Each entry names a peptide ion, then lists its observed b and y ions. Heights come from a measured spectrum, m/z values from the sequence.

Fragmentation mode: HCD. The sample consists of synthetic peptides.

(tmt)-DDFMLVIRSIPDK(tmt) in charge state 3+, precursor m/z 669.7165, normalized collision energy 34
294.681	23	y(3)++
345.197	17	b(1)
351.223	2	y(4)++
376.276	100	y(1)
460.224	46	b(2)
472.790	3	y(6)++
491.303	6	y(2)
529.332	3	y(7)++
578.866	5	y(8)++
588.355	81	y(3)
607.292	7	b(3)
610.339	32	b(8)++
635.408	5	y(9)++
653.855	15	b(9)++
700.928	6	y(10)++
701.440	11	y(4)
710.397	15	b(10)++
738.333	11	b(4)
758.923	1	b(11)++
774.463	33	y(11)++
788.472	14	y(5)
816.437	53	b(12)++
831.976	12	y(12)++
851.417	13	b(5)
950.485	13	b(6)
1063.570	2	b(7)

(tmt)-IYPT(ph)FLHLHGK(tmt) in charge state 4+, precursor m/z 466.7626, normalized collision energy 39
274.171	3	y(5)+++
285.682	35	y(3)++
342.224	7	y(4)++
343.254	98	b(1)
376.276	23	y(1)
410.753	22	y(5)++
433.297	100	y(2)
467.295	56	y(6)++
506.318	94	b(2)
540.829	12	y(7)++
570.356	63	y(3)
683.440	22	y(4)
820.499	5	y(5)

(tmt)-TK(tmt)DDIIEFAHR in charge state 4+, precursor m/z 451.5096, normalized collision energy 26
156.593	1	y(2)++
175.119	5	y(1)
192.111	2	y(3)++
265.645	7	y(4)++
312.178	7	y(2)
330.167	3	y(5)++
344.742	2	b(2)++
383.215	14	y(3)
386.709	3	y(6)++
402.255	5	b(3)++
459.768	82	b(4)++
516.310	100	b(5)++
530.283	30	y(4)
572.853	32	b(6)++
637.374	29	b(7)++
659.326	36	y(5)
710.908	3	b(8)++
746.427	2	b(9)++
772.410	4	y(6)

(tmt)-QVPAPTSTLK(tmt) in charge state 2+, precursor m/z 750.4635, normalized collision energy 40
358.229	100	b(1)
376.276	24	y(1)
438.274	1	y(6)++
457.297	35	b(2)
489.360	11	y(2)
554.350	3	b(3)
590.407	7	y(3)
625.387	6	b(4)
677.440	7	y(4)
778.487	4	y(5)
875.540	20	y(6)
946.577	4	y(7)
1043.630	15	y(8)
1142.698	2	y(9)

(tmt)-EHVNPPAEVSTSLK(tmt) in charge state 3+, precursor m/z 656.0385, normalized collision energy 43
248.639	11	b(2)++
298.174	11	b(3)++
355.195	75	b(4)++
359.213	44	b(1)
376.276	54	y(1)
403.722	34	b(5)++
487.766	3	b(7)++
489.360	26	y(2)
496.272	100	b(2)
552.288	2	b(8)++
576.392	33	y(3)
580.840	1	y(9)++
595.340	39	b(3)
629.366	4	y(10)++
677.440	20	y(4)
709.383	73	b(4)
764.472	35	y(5)
806.436	2	b(5)
863.540	9	y(6)
992.583	4	y(7)
1063.620	4	y(8)
1103.568	2	b(8)
1160.672	4	y(9)

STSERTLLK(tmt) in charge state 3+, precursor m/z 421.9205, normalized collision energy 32
189.087	7	b(2)
376.276	25	y(1)
388.201	1	b(7)++
430.300	7	y(5)++
489.360	17	y(2)
494.821	8	y(6)++
538.337	100	y(7)++
561.263	1	b(5)
588.861	13	y(8)++
602.444	2	y(3)
662.310	3	b(6)
703.492	3	y(4)
775.394	2	b(7)

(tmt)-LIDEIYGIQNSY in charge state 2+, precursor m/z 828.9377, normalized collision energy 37
182.081	6	y(1)
269.113	9	y(2)
343.254	16	b(1)
383.156	2	y(3)
456.338	13	b(2)
511.215	1	y(4)
571.365	45	b(3)
700.408	100	b(4)
813.492	84	b(5)
976.555	36	b(6)
1033.577	100	b(7)
1146.661	15	b(8)
1274.719	4	b(9)

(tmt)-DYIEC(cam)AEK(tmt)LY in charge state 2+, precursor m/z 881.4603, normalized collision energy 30
345.197	52	b(1)
508.260	34	b(2)
621.345	33	b(3)
652.423	26	y(3)
734.381	99	b(8)++
750.387	29	b(4)
781.466	11	y(4)
790.923	100	b(9)++
852.503	12	y(5)
910.418	10	b(5)
981.455	10	b(6)
1012.534	20	y(6)
1110.497	18	b(7)
1141.576	26	y(7)
1254.660	13	y(8)
1417.724	13	y(9)

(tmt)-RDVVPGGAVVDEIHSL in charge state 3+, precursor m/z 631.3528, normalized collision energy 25
110.071	41	imm(H)
219.134	6	y(2)
251.153	7	b(2)++
300.687	1	b(3)++
350.221	14	b(4)++
356.193	38	y(3)
398.748	3	b(5)++
427.258	1	b(6)++
455.769	1	b(7)++
469.277	17	y(4)
491.288	11	b(8)++
540.822	28	b(9)++
590.356	17	b(10)++
597.312	13	y(12)++
598.320	11	y(5)
647.869	51	b(11)++
699.435	13	b(4)
712.391	93	b(12)++
768.933	100	b(13)++
812.415	8	y(7)
837.462	7	b(14)++
911.483	3	y(8)
981.568	3	b(8)
1096.563	1	y(11)
1193.616	3	y(12)